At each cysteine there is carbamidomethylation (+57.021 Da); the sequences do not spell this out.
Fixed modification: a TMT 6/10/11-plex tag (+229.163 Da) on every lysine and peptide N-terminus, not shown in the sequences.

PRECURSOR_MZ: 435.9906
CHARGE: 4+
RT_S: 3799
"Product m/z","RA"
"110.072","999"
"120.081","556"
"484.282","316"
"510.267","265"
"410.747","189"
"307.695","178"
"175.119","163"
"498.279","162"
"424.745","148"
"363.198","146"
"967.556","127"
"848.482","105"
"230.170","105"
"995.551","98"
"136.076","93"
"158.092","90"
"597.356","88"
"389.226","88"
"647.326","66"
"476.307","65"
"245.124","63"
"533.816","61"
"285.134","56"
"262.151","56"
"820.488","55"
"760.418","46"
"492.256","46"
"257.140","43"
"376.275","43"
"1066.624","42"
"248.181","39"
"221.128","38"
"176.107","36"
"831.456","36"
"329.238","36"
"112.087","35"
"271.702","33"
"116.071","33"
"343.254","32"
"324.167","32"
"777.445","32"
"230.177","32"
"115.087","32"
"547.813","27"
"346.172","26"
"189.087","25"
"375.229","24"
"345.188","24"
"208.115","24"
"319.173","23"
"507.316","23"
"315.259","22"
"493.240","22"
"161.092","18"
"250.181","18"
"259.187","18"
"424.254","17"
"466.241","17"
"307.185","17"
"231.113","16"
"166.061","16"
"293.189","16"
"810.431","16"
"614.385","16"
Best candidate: IRDYAFVHFTSR 0.99
Modified residues: only the fixed ones
Chemical formula: C78[13C]4H122N21[15N]O20
Calculated monoisotopic mass: 1739.9310 Da
Share of listed intensity explained: 77%
Source protein: RNA-binding protein 47 (RBM47, A0AV96)
Protein positions: 280-291
Protein's organism: Homo sapiens
Residues the ladder does not order: none
Matched peaks:
Imm-H 110.072
Imm-R-17 112.087
Imm-F 120.081
Imm-Y 136.076
y1-17 158.092
internal TS-28 161.092
y1 175.119
internal TS 189.087
tag ion 230.170
y2-17 245.124
b2(2+) 250.181
internal HF-28 257.140
y2 262.151
internal HF 285.134
b3(2+) 307.695
a1 315.259
y5(2+) 324.167
b1 343.254
y3-18 345.188
y3-17 346.172
y3 363.198
b4(2+) 389.226
b5(2+) 424.745
y4-18 492.256
y4-17 493.240
b6(2+) 498.279
y4 510.267
b7(2+) 547.813
b3-17 597.356
b3 614.385
y5 647.326
b4-17 760.418
b4 777.445
a5 820.488
b5-17 831.456
b5 848.482
a6 967.556
b6 995.551

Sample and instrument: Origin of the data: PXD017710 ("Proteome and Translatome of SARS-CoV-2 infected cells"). The sample comes from Homo sapiens. Conditions of this sample: run type: fraction series; material: cells; fraction: 8. Digested with trypsin. Precursors were fragmented using HCD; instrument: Q Exactive HF.